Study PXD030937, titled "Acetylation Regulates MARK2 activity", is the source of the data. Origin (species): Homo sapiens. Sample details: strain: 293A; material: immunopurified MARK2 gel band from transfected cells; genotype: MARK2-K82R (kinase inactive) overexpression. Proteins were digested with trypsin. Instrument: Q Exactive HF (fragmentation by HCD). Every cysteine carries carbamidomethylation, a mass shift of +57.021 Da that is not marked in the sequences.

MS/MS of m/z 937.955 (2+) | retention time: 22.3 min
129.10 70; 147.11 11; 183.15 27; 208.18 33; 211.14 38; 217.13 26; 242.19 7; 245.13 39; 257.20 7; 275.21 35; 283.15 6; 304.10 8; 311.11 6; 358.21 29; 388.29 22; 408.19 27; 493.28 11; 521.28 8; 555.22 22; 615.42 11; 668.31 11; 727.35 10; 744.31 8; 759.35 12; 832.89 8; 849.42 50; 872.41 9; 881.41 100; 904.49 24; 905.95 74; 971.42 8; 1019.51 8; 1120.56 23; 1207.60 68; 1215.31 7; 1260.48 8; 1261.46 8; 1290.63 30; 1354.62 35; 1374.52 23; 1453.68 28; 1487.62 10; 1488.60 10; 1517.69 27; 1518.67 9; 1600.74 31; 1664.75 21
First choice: IPFYM(+15.99)STDCENLLKK (very strong, 99%)
Mods: oxidation on M5
Monoisotopic mass: 1873.8954 Da
Residues the ladder does not order: C9-E10
Assignments:
- 129.10: y1-H2O
- 147.11: y1
- 183.15: a2
- 211.14: b2
- 217.13: int(PF-CO)
- 242.19: int(LK)
- 245.13: int(PF)
- 257.20: y2-H2O
- 275.21: y2
- 311.11: int(YM(+15.99))
- 358.21: b3
- 388.29: y3
- 408.19: int(PFY)
- 493.28: a4
- 521.28: b4
- 555.22: int(PFYM(+15.99))
- 615.42: y5
- 668.31: b5
- 727.35: y12-CH4SO^2+
- 759.35: y12^2+
- 832.89: y13^2+
- 849.42: y14-CH4SO^2+
- 872.41: y14-H2O^2+
- 881.41: y14^2+
- 904.49: y7
- 905.95: precursor-CH4SO^2+
- 971.42: b8
- 1019.51: y8
- 1120.56: y9
- 1207.60: y10
- 1260.48: b10
- 1290.63: y11-CH4SO
- 1354.62: y11
- 1374.52: b11
- 1487.62: b12
- 1517.69: y12
- 1664.75: y13